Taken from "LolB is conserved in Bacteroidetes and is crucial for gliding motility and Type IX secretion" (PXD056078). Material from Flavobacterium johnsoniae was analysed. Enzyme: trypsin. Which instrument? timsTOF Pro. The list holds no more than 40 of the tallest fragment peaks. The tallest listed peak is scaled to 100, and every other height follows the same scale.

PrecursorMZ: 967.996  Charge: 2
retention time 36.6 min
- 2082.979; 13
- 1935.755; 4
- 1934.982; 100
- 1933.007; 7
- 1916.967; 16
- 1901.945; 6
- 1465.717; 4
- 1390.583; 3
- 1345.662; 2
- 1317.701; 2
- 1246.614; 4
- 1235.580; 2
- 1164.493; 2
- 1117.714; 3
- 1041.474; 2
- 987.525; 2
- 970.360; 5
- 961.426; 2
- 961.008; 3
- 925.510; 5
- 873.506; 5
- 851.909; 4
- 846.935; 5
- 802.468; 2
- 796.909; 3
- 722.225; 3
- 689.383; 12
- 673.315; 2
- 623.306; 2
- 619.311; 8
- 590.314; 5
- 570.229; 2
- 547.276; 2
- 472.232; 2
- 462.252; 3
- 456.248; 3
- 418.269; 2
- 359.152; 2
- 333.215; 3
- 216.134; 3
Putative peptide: LETGAFSNQNAIVQEVSK (99%)
Molecular formula: C83H135N23O30
Cleavages seen: 9 of 17
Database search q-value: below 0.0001
Protein's organism: Flavobacterium johnsoniae
Peak annotations:
- 2082.979; 13 = ?
- 1935.755; 4 = ?
- 1934.982; 100 = prec
- 1933.007; 7 = ?
- 1916.967; 16 = ?
- 1901.945; 6 = ?
- 1465.717; 4 = ?
- 1390.583; 3 = ?
- 1345.662; 2 = b13
- 1317.701; 2 = ?
- 1246.614; 4 = b12
- 1235.580; 2 = ?
- 1164.493; 2 = ?
- 1117.714; 3 = ?
- 1041.474; 2 = ?
- 987.525; 2 = ?
- 970.360; 5 = ?
- 961.426; 2 = ?
- 961.008; 3 = ?
- 925.510; 5 = ?
- 873.506; 5 = y8
- 851.909; 4 = ?
- 846.935; 5 = y16++
- 802.468; 2 = y7
- 796.909; 3 = ?
- 722.225; 3 = ?
- 689.383; 12 = y6
- 673.315; 2 = ?
- 623.306; 2 = ?
- 619.311; 8 = b6
- 590.314; 5 = y5
- 570.229; 2 = ?
- 547.276; 2 = ?
- 472.232; 2 = b5
- 462.252; 3 = y4
- 456.248; 3 = int VQEV
- 418.269; 2 = ?
- 359.152; 2 = ?
- 333.215; 3 = y3
- 216.134; 3 = y2-H2O